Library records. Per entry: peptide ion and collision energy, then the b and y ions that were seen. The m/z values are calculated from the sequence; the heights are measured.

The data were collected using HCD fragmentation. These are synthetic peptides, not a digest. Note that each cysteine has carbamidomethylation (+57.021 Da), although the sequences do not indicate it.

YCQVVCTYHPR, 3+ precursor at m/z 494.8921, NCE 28
Mz:175.119 height:12 assignment:y1
Mz:205.119 height:8 assignment:y3^2+
Mz:272.172 height:89 assignment:y2
Mz:286.651 height:6 assignment:y4^2+
Mz:324.101 height:89 assignment:b2
Mz:337.174 height:5 assignment:y5^2+
Mz:409.231 height:48 assignment:y3
Mz:417.190 height:54 assignment:y6^2+
Mz:452.160 height:23 assignment:b3
Mz:466.724 height:63 assignment:y7^2+
Mz:516.258 height:48 assignment:y8^2+
Mz:551.228 height:28 assignment:b4
Mz:572.294 height:95 assignment:y4
Mz:580.287 height:68 assignment:y9^2+
Mz:650.297 height:6 assignment:b5
Mz:660.303 height:72 assignment:y10^2+
Mz:673.342 height:62 assignment:y5
Mz:833.372 height:100 assignment:y6
Mz:911.375 height:3 assignment:b7
Mz:932.441 height:71 assignment:y7
Mz:1031.509 height:18 assignment:y8

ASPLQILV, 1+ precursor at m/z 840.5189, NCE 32
Mz:159.076 height:2 assignment:b2
Mz:231.170 height:9 assignment:y2
Mz:256.129 height:19 assignment:b3
Mz:344.254 height:2 assignment:y3
Mz:369.213 height:42 assignment:b4
Mz:472.313 height:12 assignment:y4
Mz:497.272 height:100 assignment:b5
Mz:610.356 height:95 assignment:b6
Mz:682.450 height:35 assignment:y6
Mz:723.440 height:21 assignment:b7

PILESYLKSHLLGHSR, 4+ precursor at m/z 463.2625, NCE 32
Mz:175.119 height:14 assignment:y1
Mz:200.109 height:12 assignment:y3^2+
Mz:211.144 height:36 assignment:b2
Mz:228.619 height:6 assignment:y4^2+
Mz:262.151 height:11 assignment:y2
Mz:285.161 height:12 assignment:y5^2+
Mz:324.228 height:9 assignment:b3
Mz:341.703 height:6 assignment:y6^2+
Mz:345.533 height:2 assignment:y9^3+
Mz:383.228 height:2 assignment:y10^3+
Mz:390.217 height:5 assignment:b10^3+
Mz:399.210 height:12 assignment:y3
Mz:410.233 height:11 assignment:y7^2+
Mz:427.912 height:3 assignment:b11^3+
Mz:437.582 height:3 assignment:y11^3+
Mz:453.271 height:11 assignment:b4
Mz:453.749 height:20 assignment:y8^2+
Mz:456.231 height:100 assignment:y4
Mz:466.593 height:11 assignment:y12^3+
Mz:509.607 height:5 assignment:y13^3+
Mz:517.796 height:33 assignment:y9^2+
Mz:540.303 height:11 assignment:b5
Mz:547.302 height:23 assignment:y14^3+
Mz:569.315 height:71 assignment:y5
Mz:574.338 height:24 assignment:y10^2+
Mz:584.822 height:42 assignment:b10^2+
Mz:641.364 height:6 assignment:b11^2+
Mz:655.870 height:14 assignment:y11^2+
Mz:682.399 height:24 assignment:y6
Mz:699.386 height:64 assignment:y12^2+
Mz:703.366 height:6 assignment:b6
Mz:763.907 height:52 assignment:y13^2+
Mz:819.458 height:12 assignment:y7
Mz:820.449 height:18 assignment:y14^2+
Mz:906.490 height:24 assignment:y8
Mz:1034.585 height:6 assignment:y9

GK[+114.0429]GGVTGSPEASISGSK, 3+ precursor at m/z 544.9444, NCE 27
Mz:291.166 height:2 assignment:y3
Mz:300.167 height:3 assignment:b2
Mz:307.666 height:2 assignment:b6^2+
Mz:336.177 height:2 assignment:b7^2+
Mz:357.188 height:5 assignment:b3
Mz:378.198 height:6 assignment:y4
Mz:379.693 height:4 assignment:b8^2+
Mz:414.210 height:1 assignment:b4
Mz:438.227 height:100 assignment:y9^2+
Mz:481.743 height:6 assignment:y10^2+
Mz:491.282 height:4 assignment:y5
Mz:492.741 height:1 assignment:b10^2+
Mz:513.278 height:7 assignment:b5
Mz:578.314 height:15 assignment:y6
Mz:614.326 height:6 assignment:b6
Mz:649.352 height:25 assignment:y7
Mz:671.347 height:12 assignment:b7
Mz:758.379 height:31 assignment:b8
Mz:778.394 height:15 assignment:y8
Mz:875.447 height:43 assignment:y9
Mz:962.479 height:2 assignment:y10
Mz:984.474 height:1 assignment:b10
Mz:1019.500 height:3 assignment:y11

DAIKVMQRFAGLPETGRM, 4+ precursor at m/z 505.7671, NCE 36
Mz:150.058 height:5 assignment:y1
Mz:187.071 height:13 assignment:b2
Mz:232.618 height:5 assignment:y4^2+
Mz:300.155 height:11 assignment:b3
Mz:345.666 height:100 assignment:y6^2+
Mz:363.181 height:21 assignment:y3
Mz:428.250 height:1 assignment:b4
Mz:464.229 height:76 assignment:y4
Mz:466.237 height:5 assignment:y9^2+
Mz:471.763 height:4 assignment:b8^2+
Mz:527.319 height:4 assignment:b5
Mz:545.297 height:3 assignment:b9^2+
Mz:574.304 height:1 assignment:y15^3+
Mz:580.816 height:3 assignment:b10^2+
Mz:593.271 height:40 assignment:y5
Mz:609.327 height:35 assignment:b11^2+
Mz:658.359 height:1 assignment:b6
Mz:665.869 height:21 assignment:b12^2+
Mz:690.324 height:19 assignment:y6
Mz:778.916 height:1 assignment:b14^2+

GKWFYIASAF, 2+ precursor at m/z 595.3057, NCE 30
Mz:166.086 height:100 assignment:y1
Mz:186.124 height:11 assignment:b2
Mz:237.123 height:43 assignment:y2
Mz:324.155 height:9 assignment:y3
Mz:372.203 height:5 assignment:b3
Mz:395.193 height:8 assignment:y4
Mz:398.213 height:3 assignment:b6^2+
Mz:508.277 height:4 assignment:y5
Mz:519.271 height:12 assignment:b4
Mz:671.340 height:2 assignment:y6
Mz:682.335 height:18 assignment:b5
Mz:795.419 height:22 assignment:b6
Mz:866.456 height:16 assignment:b7
Mz:953.488 height:13 assignment:b8
Mz:1024.525 height:15 assignment:b9

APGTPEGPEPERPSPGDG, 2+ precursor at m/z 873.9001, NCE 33
Mz:169.097 height:29 assignment:b2
Mz:191.066 height:1 assignment:y2
Mz:226.119 height:25 assignment:b3
Mz:327.166 height:53 assignment:b4
Mz:345.140 height:40 assignment:y4
Mz:432.173 height:3 assignment:y5
Mz:456.215 height:3 assignment:y9^2+
Mz:529.225 height:12 assignment:y6
Mz:553.262 height:7 assignment:b6
Mz:569.262 height:4 assignment:y11^2+
Mz:597.773 height:7 assignment:y12^2+
Mz:610.283 height:5 assignment:b7
Mz:685.326 height:16 assignment:y7
Mz:710.821 height:57 assignment:y14^2+
Mz:761.344 height:6 assignment:y15^2+
Mz:814.369 height:2 assignment:y8
Mz:836.378 height:17 assignment:b9
Mz:838.382 height:14 assignment:y17^2+
Mz:911.422 height:64 assignment:y9
Mz:1040.464 height:5 assignment:y10
Mz:1062.474 height:6 assignment:b11
Mz:1137.517 height:34 assignment:y11
Mz:1194.539 height:66 assignment:y12
Mz:1218.575 height:2 assignment:b12
Mz:1323.581 height:17 assignment:y13
Mz:1402.660 height:6 assignment:b14
Mz:1420.634 height:100 assignment:y14
Mz:1521.682 height:3 assignment:y15
Mz:1578.703 height:15 assignment:y16

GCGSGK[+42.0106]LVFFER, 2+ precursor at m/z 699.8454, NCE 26
Mz:175.119 height:11 assignment:y1
Mz:218.059 height:24 assignment:b2
Mz:275.081 height:9 assignment:b3
Mz:304.162 height:14 assignment:y2
Mz:362.113 height:9 assignment:b4
Mz:419.134 height:2 assignment:b5
Mz:451.230 height:36 assignment:y3
Mz:519.293 height:1 assignment:y8^2+
Mz:589.240 height:12 assignment:b6
Mz:591.319 height:9 assignment:y10^2+
Mz:598.298 height:100 assignment:y4
Mz:671.335 height:12 assignment:y11^2+
Mz:697.367 height:64 assignment:y5
Mz:702.324 height:11 assignment:b7
Mz:801.392 height:17 assignment:b8
Mz:810.451 height:68 assignment:y6
Mz:948.461 height:6 assignment:b9
Mz:980.556 height:16 assignment:y7
Mz:1037.578 height:44 assignment:y8
Mz:1095.529 height:3 assignment:b10
Mz:1124.610 height:25 assignment:y9
Mz:1181.631 height:72 assignment:y10
Mz:1224.572 height:2 assignment:b11

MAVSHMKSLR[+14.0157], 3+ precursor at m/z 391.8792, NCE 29
Mz:189.135 height:27 assignment:y1
Mz:203.085 height:16 assignment:b2
Mz:302.219 height:11 assignment:y2
Mz:324.697 height:4 assignment:y5^2+
Mz:389.251 height:30 assignment:y3
Mz:393.226 height:73 assignment:y6^2+
Mz:436.742 height:94 assignment:y7^2+
Mz:486.276 height:45 assignment:y8^2+
Mz:517.346 height:61 assignment:y4
Mz:521.795 height:100 assignment:y9^2+
Mz:526.244 height:5 assignment:b5
Mz:648.386 height:83 assignment:y5
Mz:785.445 height:16 assignment:y6
Mz:872.477 height:24 assignment:y7

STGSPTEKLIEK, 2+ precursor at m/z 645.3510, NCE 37
Mz:147.113 height:51 assignment:y1
Mz:189.087 height:100 assignment:b2
Mz:246.108 height:30 assignment:b3
Mz:276.155 height:42 assignment:y2
Mz:333.140 height:19 assignment:b4
Mz:389.239 height:23 assignment:y3
Mz:430.758 height:6 assignment:y7^2+
Mz:479.284 height:86 assignment:y8^2+
Mz:502.324 height:35 assignment:y4
Mz:522.800 height:18 assignment:y9^2+
Mz:531.241 height:2 assignment:b6
Mz:551.311 height:46 assignment:y10^2+
Mz:601.835 height:6 assignment:y11^2+
Mz:630.419 height:27 assignment:y5
Mz:660.284 height:4 assignment:b7
Mz:759.461 height:20 assignment:y6
Mz:788.378 height:6 assignment:b8
Mz:860.509 height:32 assignment:y7
Mz:901.463 height:17 assignment:b9
Mz:957.562 height:79 assignment:y8
Mz:1014.547 height:4 assignment:b10
Mz:1044.594 height:7 assignment:y9
Mz:1101.615 height:25 assignment:y10
Mz:1143.589 height:2 assignment:b11